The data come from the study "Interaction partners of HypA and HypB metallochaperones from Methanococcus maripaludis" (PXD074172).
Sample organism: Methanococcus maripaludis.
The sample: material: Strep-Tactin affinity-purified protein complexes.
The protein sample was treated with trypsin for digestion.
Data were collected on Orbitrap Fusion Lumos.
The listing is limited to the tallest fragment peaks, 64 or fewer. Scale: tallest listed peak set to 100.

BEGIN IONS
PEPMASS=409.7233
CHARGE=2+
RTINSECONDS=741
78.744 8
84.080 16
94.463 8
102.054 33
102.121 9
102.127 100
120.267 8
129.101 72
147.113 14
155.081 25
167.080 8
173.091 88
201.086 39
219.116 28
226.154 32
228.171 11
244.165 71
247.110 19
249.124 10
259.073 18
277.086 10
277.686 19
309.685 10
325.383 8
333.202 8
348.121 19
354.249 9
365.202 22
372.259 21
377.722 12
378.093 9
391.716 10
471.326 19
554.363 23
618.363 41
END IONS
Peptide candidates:
1. AEM[Oxidation]VKPK	near certain
Chemical formula: C35H63N9O11S; Error: -5.8 ppm; Cleavages seen: 5 of 6; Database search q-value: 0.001; Protein: Hydrogenase maturation factor HypA (hypA, Q6M0H0); Residues: 69-75; Organism: Methanococcus maripaludis; Order not fixed by the main ion series: A1-E2
Peaks accounted for: 147.113 -> y1; 244.165 -> y2; 372.259 -> y3; 471.326 -> y4; 618.363 -> y5; 309.685 -> y5(2+); 201.086 -> b2; 348.121 -> b3; 129.101 -> y1-18; 226.154 -> y2-18; 354.249 -> y3-18; 554.363 -> y5-64; 277.686 -> y5-64(2+); 365.202 -> y6-18(2+); 173.091 -> a2; 219.116 -> internal M[Oxidation]V-28; 228.171 -> internal VK; 247.110 -> internal M[Oxidation]V; 259.073 -> internal EM[Oxidation]-18; 277.086 -> internal EM[Oxidation]; 84.080 -> imm. K-17; 102.054 -> imm. E